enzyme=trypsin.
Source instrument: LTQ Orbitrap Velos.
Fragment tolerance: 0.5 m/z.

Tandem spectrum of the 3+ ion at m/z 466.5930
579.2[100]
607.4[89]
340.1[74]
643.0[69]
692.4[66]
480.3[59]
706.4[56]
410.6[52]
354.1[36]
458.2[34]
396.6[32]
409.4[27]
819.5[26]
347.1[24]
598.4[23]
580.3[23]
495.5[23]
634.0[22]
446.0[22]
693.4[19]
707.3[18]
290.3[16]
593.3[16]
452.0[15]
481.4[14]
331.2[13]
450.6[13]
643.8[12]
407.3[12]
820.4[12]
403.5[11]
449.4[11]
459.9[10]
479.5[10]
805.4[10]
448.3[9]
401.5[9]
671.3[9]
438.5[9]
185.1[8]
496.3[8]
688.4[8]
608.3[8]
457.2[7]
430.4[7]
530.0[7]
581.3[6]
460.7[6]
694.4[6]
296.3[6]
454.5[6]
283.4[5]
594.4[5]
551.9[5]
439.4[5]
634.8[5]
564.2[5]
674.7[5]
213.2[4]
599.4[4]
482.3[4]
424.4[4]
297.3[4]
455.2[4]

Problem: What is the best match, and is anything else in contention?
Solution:
#1 IASHSPIIVALC[Methylthio]K (0.99)

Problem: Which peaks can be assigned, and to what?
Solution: 579.2 [y5], 607.4 [y11(2+)], 643.0 [y12(2+)], 692.4 [y6], 480.3 [y4], 706.4 [b7], 410.6 [b8(2+)], 354.1 [b7(2+)], 819.5 [b8], 598.4 [y11-H2O(2+)], 580.3 [y5+i], 495.5 [y9(2+) or b10(2+)], 634.0 [y12-H2O(2+)], 693.4 [y6+i], 707.3 [b7+i], 290.3 [y5(2+)], 593.3 [b6], 452.0 [y8(2+)], 481.4 [y4+i], 820.4 [b8+i], 403.5 [y7(2+)], 459.9 [b9(2+)], 805.4 [y7], 185.1 [b2], 688.4 [b7-H2O], 594.4 [b6+i], 551.9 [b11(2+)]

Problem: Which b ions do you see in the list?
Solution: b2, b6, b7, b8, b9 and b11.